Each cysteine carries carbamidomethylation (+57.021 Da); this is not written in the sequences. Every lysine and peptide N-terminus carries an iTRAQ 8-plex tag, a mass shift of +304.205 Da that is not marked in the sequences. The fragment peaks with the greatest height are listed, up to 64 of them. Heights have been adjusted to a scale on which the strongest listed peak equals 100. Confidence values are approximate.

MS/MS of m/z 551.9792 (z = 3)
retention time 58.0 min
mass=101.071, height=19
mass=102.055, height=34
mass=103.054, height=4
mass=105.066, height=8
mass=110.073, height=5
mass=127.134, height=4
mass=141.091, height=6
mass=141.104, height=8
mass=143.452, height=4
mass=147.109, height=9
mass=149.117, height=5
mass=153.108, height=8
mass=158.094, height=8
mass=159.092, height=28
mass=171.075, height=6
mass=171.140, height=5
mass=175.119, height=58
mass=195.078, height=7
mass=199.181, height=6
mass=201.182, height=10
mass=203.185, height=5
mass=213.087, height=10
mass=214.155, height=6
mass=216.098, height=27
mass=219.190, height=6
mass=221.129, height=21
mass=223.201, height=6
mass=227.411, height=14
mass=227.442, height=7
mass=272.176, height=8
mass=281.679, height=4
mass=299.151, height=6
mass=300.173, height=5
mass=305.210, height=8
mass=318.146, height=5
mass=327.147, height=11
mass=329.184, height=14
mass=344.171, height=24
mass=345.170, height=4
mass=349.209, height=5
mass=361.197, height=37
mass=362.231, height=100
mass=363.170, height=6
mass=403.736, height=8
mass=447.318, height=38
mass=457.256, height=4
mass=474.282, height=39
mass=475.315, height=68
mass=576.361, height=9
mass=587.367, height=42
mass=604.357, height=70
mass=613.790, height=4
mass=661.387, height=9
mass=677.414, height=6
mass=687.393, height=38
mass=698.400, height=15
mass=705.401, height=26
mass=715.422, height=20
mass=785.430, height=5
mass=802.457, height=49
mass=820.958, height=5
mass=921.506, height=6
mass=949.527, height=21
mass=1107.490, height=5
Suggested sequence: GLETFSQLIWR, 0.99
Mods: only the fixed ones | Molecular formula: C70[13C]7H120N19[15N]O20 | Theoretical neutral mass: 1652.9193 Da | Share of listed intensity explained: 76% | Bonds covered: 10 of 10 | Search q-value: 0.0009 | Order not fixed by the main ion series: none
Assigned peaks:
Q immonium	101.071
E immonium	102.055
y1-NH3	158.094
W immonium	159.092
y1	175.119
internal-SQ	216.098
cleaved tag	305.210
internal-SQL	329.184
y2-NH3	344.171
y2	361.197
b1	362.231
a2	447.318
y3-NH3	457.256
y3	474.282
b2	475.315
a3	576.361
y4	587.367
b3	604.357
a4	677.414
b4-H2O	687.393
y5-NH3	698.400
b4	705.401
y5	715.422
y6-NH3	785.430
y6	802.457
b6-H2O	921.506
y7	949.527

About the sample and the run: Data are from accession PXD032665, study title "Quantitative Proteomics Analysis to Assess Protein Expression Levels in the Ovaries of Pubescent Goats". This sample is of Capra hircus origin. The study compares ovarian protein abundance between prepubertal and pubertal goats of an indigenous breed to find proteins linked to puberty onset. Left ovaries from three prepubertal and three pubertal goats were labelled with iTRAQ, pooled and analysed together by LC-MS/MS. Recorded for this sample: strain: Anhui white goat; material: ovary; itraq mix: prepubertal and pubertal ovaries. Proteolysis: trypsin. Measured on Q Exactive HF.